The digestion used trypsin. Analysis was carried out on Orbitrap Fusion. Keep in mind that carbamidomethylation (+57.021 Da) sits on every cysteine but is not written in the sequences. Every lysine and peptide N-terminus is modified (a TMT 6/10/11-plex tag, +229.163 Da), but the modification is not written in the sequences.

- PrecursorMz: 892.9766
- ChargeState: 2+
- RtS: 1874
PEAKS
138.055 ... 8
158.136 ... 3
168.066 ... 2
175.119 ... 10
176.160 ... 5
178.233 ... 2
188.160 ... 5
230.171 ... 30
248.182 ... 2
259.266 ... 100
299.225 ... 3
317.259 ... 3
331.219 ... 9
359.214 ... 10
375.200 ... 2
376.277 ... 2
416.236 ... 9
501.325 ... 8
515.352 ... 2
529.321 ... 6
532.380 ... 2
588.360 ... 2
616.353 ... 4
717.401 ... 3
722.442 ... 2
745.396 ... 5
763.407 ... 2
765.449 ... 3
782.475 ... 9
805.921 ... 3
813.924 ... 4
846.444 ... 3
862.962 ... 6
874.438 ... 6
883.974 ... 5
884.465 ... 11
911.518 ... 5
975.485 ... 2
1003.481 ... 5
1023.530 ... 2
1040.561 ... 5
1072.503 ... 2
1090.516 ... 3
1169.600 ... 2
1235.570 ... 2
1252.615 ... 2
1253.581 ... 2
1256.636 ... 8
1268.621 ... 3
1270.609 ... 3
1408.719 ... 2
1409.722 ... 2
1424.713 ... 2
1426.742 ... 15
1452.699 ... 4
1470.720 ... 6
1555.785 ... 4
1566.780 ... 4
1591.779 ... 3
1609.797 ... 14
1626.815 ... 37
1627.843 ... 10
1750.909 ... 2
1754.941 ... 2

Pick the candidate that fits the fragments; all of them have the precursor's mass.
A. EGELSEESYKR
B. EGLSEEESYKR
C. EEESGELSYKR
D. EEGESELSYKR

B. Count the b and y ions that match: 14 for A, 18 for B, 9 for C and 9 for D.

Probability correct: 0.99
Ions assigned: 175.119 [y1], 230.171 [tag ion], 331.219 [a1], 359.214 [b1], 416.236 [b2], 501.325 [a3], 515.352 [y2-NH3], 529.321 [b3], 532.380 [y2], 588.360 [a4], 616.353 [b4], 717.401 [a5], 745.396 [b5], 765.449 [y4-NH3], 782.475 [y4], 805.921 [b10++], 846.444 [a6], 874.438 [b6], 883.974 [precursor-H2O++], 884.465 [precursor-NH3++], 911.518 [y5], 975.485 [a7], 1003.481 [b7], 1023.530 [y6-NH3], 1040.561 [y6], 1072.503 [b8-H2O], 1090.516 [b8], 1169.600 [y7], 1235.570 [b9-H2O], 1253.581 [b9], 1256.636 [y8], 1408.719 [y10-H2O], 1409.722 [y10-NH3], 1426.742 [y10]